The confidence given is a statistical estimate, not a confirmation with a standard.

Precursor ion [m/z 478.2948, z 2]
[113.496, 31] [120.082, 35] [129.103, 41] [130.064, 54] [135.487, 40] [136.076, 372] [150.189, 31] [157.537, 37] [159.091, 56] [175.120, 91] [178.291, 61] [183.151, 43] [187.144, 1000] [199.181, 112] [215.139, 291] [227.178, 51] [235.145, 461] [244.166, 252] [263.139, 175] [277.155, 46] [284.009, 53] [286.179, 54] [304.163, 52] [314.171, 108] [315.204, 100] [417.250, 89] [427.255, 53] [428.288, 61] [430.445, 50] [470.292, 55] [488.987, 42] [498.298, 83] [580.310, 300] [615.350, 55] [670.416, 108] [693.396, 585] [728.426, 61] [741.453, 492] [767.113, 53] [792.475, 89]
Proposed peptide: TLALELAPK
Match probability: 0.99
Not ruled out: none close
Mods: none; Molecular formula: C44H78N10O13; Monoisotopic mass: 954.5750 Da; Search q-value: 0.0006; Protein: Dehydrogenase/reductase SDR family member 2, mitochondrial (DHRS2, Q13268); Measured neutral mass: 954.575 Da; Order taken from the database: T1-L2, L4-E5, P8-K9
Explained peaks:
129.103 y1-H2O
187.144 a2
215.139 b2
244.166 y2
286.179 b3
314.171 int ALE
315.204 y3
427.255 int LALE
428.288 y4
670.416 y6
741.453 y7

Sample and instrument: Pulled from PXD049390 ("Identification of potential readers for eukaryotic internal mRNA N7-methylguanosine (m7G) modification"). organism=Homo sapiens. Sample conditions: strain: HepG2; material: cell lysate; extract: biotinylated RNA probe streptavidin pull-down; fraction: gel band 08. Protease: trypsin. The measurements were made on Orbitrap Fusion Lumos.